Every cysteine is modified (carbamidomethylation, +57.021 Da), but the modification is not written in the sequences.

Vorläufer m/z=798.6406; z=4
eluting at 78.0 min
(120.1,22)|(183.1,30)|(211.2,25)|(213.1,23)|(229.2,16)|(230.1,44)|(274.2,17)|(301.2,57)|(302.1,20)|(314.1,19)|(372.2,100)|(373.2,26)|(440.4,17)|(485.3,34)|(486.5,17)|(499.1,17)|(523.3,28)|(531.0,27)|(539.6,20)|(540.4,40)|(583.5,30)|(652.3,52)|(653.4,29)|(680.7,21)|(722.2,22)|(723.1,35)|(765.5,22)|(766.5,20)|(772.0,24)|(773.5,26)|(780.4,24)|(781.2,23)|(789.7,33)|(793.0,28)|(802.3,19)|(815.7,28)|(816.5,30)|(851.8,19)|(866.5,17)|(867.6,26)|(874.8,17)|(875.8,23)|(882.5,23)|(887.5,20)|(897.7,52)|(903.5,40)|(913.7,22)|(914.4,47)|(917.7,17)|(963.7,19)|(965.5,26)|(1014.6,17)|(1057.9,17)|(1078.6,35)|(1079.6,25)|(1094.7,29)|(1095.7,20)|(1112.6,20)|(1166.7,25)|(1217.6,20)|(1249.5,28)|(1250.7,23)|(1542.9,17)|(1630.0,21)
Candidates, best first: {"NDAALPLTGSCFQDRPALVSPDTIETGM[Oxidation]AK": "99%"}
Chemical formula: C135H219N37O48S2
Error: +1.8 ppm
Intensity explained: 42%
Bonds covered: 15 of 29
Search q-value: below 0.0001
From protein: Proteophosphoglycan PPG1 (PPG1, A0A125YQC7)
Position in protein: 1298-1327
Precursor neutral mass: 3190.533 Da
Residues whose order the peaks leave open: N1-D2, P6-L7, T8-G9, S10-D14, P16-V19, P21-D22, T26-G27, M28-K30
Fragment annotation: y3++ +M[Oxidation]AK 183.1, y5 +TG 523.3, y6 +E 652.3, y7 +I 765.5, y8 +T 866.5, y10 +PD 1078.6, y11++ +S 583.5, y15++ 773.5, y16++ +R 851.8, y21+++ 780.4, y23++ +TG 1249.5, y25+++ +PL 903.5, b2 +ND 230.1, b3 +A 301.2, b4 +A 372.2, b5 +L 485.3, b20++ 1057.9, b2-NH3 213.1, immonium F 120.1, b4 isotope 373.2, y6 isotope 653.4, y10 isotope 1079.6

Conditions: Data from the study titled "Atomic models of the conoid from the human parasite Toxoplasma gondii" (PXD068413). Taxonomy: Toxoplasma gondii. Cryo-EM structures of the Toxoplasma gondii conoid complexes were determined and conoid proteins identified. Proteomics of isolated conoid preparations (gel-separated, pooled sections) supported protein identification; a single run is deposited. Cleavage enzyme: trypsin. The data come from Orbitrap Eclipse. Expect fragment mass errors of up to 0.5 m/z.